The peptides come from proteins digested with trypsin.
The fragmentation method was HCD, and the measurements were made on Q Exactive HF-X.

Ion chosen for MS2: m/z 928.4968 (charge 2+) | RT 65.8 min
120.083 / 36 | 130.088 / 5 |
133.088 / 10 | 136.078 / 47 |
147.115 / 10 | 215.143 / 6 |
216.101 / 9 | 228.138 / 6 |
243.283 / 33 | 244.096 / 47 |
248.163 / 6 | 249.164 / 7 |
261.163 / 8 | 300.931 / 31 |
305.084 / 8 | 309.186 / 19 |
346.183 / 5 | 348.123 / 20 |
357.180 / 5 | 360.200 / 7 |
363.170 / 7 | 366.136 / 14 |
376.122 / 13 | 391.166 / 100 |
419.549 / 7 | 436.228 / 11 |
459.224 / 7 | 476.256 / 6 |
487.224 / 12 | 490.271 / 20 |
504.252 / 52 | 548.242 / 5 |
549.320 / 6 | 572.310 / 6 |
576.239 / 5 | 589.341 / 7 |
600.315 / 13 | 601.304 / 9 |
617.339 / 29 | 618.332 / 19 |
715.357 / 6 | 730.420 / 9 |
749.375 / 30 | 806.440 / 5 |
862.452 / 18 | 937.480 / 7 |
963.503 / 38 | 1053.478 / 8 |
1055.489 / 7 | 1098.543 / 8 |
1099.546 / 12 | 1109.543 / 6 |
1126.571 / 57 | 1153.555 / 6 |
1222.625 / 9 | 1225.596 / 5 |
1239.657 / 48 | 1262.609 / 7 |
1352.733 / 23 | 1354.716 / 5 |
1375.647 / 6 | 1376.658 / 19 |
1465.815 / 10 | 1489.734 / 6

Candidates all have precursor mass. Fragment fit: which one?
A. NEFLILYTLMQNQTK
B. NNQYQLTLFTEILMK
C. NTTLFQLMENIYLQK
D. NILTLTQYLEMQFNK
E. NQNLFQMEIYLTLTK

Option A: NEFLILYTLMQNQTK. Matched b and y ions stand at 16 for A, 1 for B, 2 for C, 2 for D and 3 for E.

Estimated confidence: 0.99
Interpreted peaks: 147.115 y1+, 248.163 y2+, 490.271 y4+, 618.332 y5+, 749.375 y6+, 862.452 y7+, 963.503 y8+, 1126.571 y9+, 1239.657 y10+, 1352.733 y11+, 1465.815 y12+, 244.096 b2+, 391.166 b3+, 504.252 b4+, 617.339 b5+, 730.420 b6+, 130.088 y1-NH3+, 600.315 y5-H2O+, 601.304 y5-NH3+, 1109.543 y9-NH3+, 1222.625 y10-NH3+, 487.224 b4-NH3+, 216.101 a2+, 363.170 a3+, 476.256 a4+, 589.341 a5+, 215.143 internal TL, 261.163 internal FL, 346.183 internal TLM, 120.083 imm F, 136.078 imm Y